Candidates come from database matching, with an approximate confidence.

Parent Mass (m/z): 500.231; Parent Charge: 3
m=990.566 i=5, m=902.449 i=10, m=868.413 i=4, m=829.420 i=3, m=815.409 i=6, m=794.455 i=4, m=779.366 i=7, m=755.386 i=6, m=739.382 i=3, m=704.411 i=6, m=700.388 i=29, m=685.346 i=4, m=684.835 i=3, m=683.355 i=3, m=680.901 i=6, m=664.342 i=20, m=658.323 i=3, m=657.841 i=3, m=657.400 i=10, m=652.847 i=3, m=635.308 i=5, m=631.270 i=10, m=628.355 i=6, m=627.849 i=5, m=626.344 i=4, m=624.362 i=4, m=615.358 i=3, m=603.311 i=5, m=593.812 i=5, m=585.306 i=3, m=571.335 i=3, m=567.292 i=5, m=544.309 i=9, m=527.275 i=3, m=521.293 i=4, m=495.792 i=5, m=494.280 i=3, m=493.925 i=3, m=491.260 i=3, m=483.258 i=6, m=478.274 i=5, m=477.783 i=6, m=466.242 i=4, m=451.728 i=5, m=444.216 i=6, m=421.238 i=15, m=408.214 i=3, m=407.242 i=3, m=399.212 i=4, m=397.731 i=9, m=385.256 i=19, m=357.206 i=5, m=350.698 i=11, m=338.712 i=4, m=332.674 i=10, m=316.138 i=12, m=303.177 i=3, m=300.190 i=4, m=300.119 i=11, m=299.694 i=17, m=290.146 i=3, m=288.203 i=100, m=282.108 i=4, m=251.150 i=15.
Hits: {"GEERIPGEPEDDR": "medium", "GEERIPGEPDDER": "very low"}
The evidence is split between these peptides.
Precursor neutral mass: 1497.671 Da
Fragment ions (first sequence): 290.146 -> y2, 316.138 -> y5²⁺, 332.674 -> b6-H2O²⁺, 567.292 -> b5-H2O, 585.306 -> b5, 631.270 -> y5, 664.342 -> b6-H2O, 739.382 -> b7, 868.413 -> b8

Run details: Derived from Myxococcus xanthus DK 1622. Recorded for this sample: strain: DK1622 background; material: cells. Digestion protease: trypsin. The instrument was Orbitrap Exploris 480, and the fragmentation method was HCD.